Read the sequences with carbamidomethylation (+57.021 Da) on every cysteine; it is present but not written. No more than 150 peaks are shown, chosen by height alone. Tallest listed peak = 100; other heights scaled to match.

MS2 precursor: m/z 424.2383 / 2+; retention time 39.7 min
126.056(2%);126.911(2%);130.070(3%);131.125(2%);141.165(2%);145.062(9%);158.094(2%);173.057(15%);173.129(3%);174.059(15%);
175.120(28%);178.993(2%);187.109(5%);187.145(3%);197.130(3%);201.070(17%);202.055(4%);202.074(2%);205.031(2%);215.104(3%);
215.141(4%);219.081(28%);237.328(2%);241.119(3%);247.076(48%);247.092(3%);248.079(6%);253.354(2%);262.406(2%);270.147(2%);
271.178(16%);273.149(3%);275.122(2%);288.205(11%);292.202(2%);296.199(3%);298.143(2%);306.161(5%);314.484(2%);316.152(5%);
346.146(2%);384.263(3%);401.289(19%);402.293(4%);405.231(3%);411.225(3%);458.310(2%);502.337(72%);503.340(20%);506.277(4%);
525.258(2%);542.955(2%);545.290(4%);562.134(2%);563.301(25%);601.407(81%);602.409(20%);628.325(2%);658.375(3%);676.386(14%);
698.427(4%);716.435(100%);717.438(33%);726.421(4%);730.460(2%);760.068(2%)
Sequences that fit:
- MDVTILR (prob. 0.99)
Mods: none | Theoretical neutral mass: 846.4633 Da | Error: -1.5 ppm | Matched intensity: 74% | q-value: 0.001 | Protein: ubiquitinyl hydrolase 1 (LOC113492721, A0A7E5VD15) | Residues: 1178-1184 | Species: Trichoplusia ni | Precursor neutral mass: 846.462 Da
Matched peaks: 716.44 -> y(6), 601.41 -> y(5), 502.34 -> y(4), 247.08 -> b(2), 717.44 -> y(6) M+1, 175.12 -> y(1), 219.08 -> a(2), 503.34 -> y(4) M+1, 602.41 -> y(5) M+1, 401.29 -> y(3), 271.18 -> y(2)-NH3, 288.21 -> y(2), 248.08 -> b(2) M+1, 316.15 -> DVT internal, 187.11 -> DV-CO internal, 402.29 -> y(3) M+1, 215.14 -> TI internal, 698.43 -> y(6)-H2O, 215.10 -> DV internal, 197.13 -> TI-H2O internal, 384.26 -> y(3)-NH3, 187.15 -> TI-CO internal, 298.14 -> DVT-H2O internal, 346.15 -> b(3), 158.09 -> y(1)-NH3, 292.20 -> y(5)-H2O++

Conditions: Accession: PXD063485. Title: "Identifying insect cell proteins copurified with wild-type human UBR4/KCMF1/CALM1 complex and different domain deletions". Species sampled: Trichoplusia ni. Experimental condition: strain: High Five cells; material: purified recombinant human UBR4/KCMF1/CALM1 complex with copurified insect proteins; extract: HisTrap affinity and size-exclusion purification. Digested with trypsin. Instrument: Orbitrap Exploris 480 (fragmentation by HCD).